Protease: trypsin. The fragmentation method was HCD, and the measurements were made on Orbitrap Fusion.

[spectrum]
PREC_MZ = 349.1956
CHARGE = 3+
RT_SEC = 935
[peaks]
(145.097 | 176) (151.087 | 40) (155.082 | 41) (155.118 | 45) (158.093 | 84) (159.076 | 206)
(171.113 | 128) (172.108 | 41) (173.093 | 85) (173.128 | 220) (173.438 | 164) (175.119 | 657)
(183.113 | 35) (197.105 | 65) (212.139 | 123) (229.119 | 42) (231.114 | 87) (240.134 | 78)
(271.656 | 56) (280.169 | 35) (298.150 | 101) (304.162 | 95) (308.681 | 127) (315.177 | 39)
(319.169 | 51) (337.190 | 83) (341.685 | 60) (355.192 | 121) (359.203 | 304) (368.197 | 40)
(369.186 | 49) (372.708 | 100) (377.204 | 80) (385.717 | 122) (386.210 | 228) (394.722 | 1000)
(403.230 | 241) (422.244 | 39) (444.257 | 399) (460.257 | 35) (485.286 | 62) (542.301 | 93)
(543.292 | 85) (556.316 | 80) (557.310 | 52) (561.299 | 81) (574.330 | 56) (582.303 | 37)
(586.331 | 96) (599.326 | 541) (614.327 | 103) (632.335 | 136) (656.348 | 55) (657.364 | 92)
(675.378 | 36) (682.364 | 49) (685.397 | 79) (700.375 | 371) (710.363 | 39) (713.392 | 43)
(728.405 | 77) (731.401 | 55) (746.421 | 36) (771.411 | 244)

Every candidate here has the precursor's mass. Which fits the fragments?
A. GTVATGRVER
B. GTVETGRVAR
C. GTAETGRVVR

The answer is GTVATGRVER, option A.

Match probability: 99%
Interpreted peaks:
175.119  y1
304.162  y2
403.230  y3
280.169  y4++
308.681  y5++
359.203  y6++
394.722  y7++
444.257  y8++
159.076  b2
158.093  y1-NH3
542.301  y4-NH3
271.656  y4-NH3++
599.326  y5-NH3
700.375  y6-NH3
771.411  y7-NH3
385.717  y7-H2O++
240.134  b3-H2O
145.097  internal AT-CO
155.082  internal AT-H2O
171.113  internal VA
173.093  internal AT
229.119  internal VE
315.177  internal TGR